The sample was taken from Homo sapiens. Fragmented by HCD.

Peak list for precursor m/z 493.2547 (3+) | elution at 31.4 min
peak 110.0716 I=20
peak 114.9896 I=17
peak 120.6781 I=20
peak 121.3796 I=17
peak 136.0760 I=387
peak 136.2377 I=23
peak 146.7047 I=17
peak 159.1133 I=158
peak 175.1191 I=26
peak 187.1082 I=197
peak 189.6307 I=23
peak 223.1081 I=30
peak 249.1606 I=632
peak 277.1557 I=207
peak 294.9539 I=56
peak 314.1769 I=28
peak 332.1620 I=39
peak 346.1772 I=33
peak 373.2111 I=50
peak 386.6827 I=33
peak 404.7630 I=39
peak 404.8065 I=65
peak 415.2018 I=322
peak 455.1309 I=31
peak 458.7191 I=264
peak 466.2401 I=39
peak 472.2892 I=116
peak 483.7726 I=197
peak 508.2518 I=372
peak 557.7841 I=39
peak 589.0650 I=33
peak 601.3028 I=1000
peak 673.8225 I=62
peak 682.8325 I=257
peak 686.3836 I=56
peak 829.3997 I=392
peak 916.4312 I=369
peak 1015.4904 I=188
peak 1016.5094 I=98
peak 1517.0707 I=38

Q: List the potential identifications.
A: IYSVVSPEHYQR
Conf.: high, 99%

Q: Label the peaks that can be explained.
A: 601.3028 -> y10^2, 249.1606 -> a2, 829.3997 -> y6, 136.0760 -> imm(Y), 508.2518 -> y8^2, 916.4312 -> y7, 415.2018 -> y6^2, 458.7191 -> y7^2, 682.8325 -> y11^2, 277.1557 -> b2, 187.1082 -> int. SV, 1015.4904 -> y8, 159.1133 -> int. SV-28, 673.8225 -> y11-18^2, 373.2111 -> int. SVVS, 557.7841 -> y9^2, 466.2401 -> y3, 346.1772 -> b3-18, 175.1191 -> y1, 110.0716 -> imm(H)

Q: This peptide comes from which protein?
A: Thiamine transporter 2 (SLC19A3, Q9BZV2), residues 127 to 138.

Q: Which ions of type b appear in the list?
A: b2.

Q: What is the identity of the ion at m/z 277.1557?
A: That's b2 at m/z 277.1557, in other words the first 2 residues (IY), charge 1+.

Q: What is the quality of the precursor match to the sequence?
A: From the calculated m/z, 493.2527, an error of +4.2 ppm follows.